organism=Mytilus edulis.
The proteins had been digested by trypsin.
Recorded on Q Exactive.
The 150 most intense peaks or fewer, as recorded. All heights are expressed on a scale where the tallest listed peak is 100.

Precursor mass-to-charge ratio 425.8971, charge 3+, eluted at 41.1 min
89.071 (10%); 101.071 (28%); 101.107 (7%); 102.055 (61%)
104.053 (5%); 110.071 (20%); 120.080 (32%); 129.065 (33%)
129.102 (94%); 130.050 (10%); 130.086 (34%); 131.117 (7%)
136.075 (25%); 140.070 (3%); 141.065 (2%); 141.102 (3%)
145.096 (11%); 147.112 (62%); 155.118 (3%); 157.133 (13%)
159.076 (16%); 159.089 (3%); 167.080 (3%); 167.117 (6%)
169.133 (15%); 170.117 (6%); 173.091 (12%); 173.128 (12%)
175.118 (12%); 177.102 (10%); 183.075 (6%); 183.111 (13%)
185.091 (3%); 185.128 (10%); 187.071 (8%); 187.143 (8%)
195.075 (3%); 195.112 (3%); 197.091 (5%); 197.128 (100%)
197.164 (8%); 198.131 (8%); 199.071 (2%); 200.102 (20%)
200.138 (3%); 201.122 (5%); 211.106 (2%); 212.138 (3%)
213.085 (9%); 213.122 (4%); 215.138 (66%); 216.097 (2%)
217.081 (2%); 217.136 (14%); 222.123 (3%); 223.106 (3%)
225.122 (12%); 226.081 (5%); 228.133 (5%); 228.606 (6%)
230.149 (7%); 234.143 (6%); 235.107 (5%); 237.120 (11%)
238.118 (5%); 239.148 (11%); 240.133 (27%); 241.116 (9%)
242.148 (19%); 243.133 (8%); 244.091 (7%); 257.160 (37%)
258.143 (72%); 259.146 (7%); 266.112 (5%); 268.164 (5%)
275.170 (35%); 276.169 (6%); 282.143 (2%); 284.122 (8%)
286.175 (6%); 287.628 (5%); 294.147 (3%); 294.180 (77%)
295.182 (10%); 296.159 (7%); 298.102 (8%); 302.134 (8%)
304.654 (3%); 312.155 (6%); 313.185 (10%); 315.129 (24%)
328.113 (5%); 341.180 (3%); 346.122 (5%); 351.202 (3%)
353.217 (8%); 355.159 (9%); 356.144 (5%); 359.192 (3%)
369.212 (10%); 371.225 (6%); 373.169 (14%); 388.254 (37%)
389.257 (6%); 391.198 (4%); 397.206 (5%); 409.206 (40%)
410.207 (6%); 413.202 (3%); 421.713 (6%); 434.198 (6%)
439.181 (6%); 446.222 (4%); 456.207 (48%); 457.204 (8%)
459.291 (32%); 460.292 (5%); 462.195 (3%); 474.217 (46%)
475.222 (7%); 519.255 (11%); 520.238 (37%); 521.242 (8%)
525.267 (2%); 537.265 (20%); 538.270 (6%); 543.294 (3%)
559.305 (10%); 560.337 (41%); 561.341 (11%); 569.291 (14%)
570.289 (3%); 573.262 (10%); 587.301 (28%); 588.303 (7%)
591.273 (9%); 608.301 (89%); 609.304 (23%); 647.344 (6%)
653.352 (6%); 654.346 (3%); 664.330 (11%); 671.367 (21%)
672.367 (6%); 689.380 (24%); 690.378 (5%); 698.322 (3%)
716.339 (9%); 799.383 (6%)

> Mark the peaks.
- y1 +K, 147.11
- y2 +Q, 275.17
- y3 +I, 388.25
- y4 +A, 459.29
- y4^2+, 230.15
- y5 +T, 560.34
- y6 +E, 689.38
- b2 +KE, 258.14
- b3 +D, 373.17
- b4 +T, 474.22
- b5 +L, 587.30
- b6 +E, 716.34
- y1-18, 129.10
- y1-17, 130.09
- y2-18, 257.16
- y3-17, 371.23
- y6-18, 671.37
- b2-18, 240.13
- b2-17, 241.12
- b3-18, 355.16
- b3-17, 356.14
- b4-18, 456.21
- b4-18^2+, 228.61
- b5-18, 569.29
- b7-18, 799.38
- a1, 101.11
- a4, 446.22
- a5, 559.31
- internal TAI-18, 268.16
- internal ETA-18, 284.12
- internal TAI, 286.18
- internal ETA, 302.13
- internal AIQ, 313.19
- internal EDT-18, 328.11
- internal EDT, 346.12
- Q immonium, 101.07
- E immonium, 102.06
- b2 M+1, 259.15
- y3 M+1, 389.26
- y4 M+1, 460.29
- b4 M+1, 475.22
- y5 M+1, 561.34
- b5 M+1, 588.30
- y6-18 M+1, 672.37
- y6 M+1, 690.38

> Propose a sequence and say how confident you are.
1) KEDTLETAIQK | confident

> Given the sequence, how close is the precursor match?
The calculated m/z comes out at 425.8979, for an error of -1.8 ppm.

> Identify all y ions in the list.
y1, y2, y3, y4, y5 and y6.

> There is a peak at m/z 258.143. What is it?
You are looking at b2 at m/z 258.143, which corresponds to the first 2 residues (KE), charge 1+.